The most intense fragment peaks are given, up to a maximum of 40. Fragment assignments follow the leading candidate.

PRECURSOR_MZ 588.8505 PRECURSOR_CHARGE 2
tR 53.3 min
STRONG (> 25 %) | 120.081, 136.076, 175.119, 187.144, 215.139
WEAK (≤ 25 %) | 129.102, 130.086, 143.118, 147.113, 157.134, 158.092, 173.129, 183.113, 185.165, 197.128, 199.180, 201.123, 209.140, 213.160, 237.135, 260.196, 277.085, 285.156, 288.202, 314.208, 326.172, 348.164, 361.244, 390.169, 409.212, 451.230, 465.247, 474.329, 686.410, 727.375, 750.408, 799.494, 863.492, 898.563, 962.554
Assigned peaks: y1 +K = 147.113 | y2 +I = 260.196 | y3 +T = 361.244 | y4 +I = 474.329 | y6 +M(+15.99)E = 750.408 | y7 +L = 863.492 | y8 +V = 962.554 | b2 +TL = 215.139 | b3 +V = 314.208 | y1-18 = 129.102 | y1-17 = 130.086 | y6-64 = 686.410 | y7-64 = 799.494 | y8-64 = 898.563 | b2-18 = 197.128 | a2 = 187.144 | internal-LV-28 = 185.165 | internal-LV = 213.160 | internal-M(+15.99)E = 277.085 | internal-LM(+15.99)E = 390.169
Putative peptide: TLVLM(+15.99)EITIK (prob. 99%)
PTMs: oxidation on M5
Chemical formula: C53H97N11O16S
Precursor error: +2.5 ppm
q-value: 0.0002
From protein: Telomere-associated protein RIF1 (RIF1, Q5UIP0)
Observed mass: 1175.686 Da
Stretches of unproven order: T1-L2, M5-E6

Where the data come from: Species: Homo sapiens. The sample: strain: HEK293T; material: cells; genotype: overexpression of SFB-tagged ASF1B; treatment: bait: SFB-ASF1B; extract: tandem affinity purification. The protease used was trypsin. Fragmentation by HCD; spectra measured on Q Exactive HF.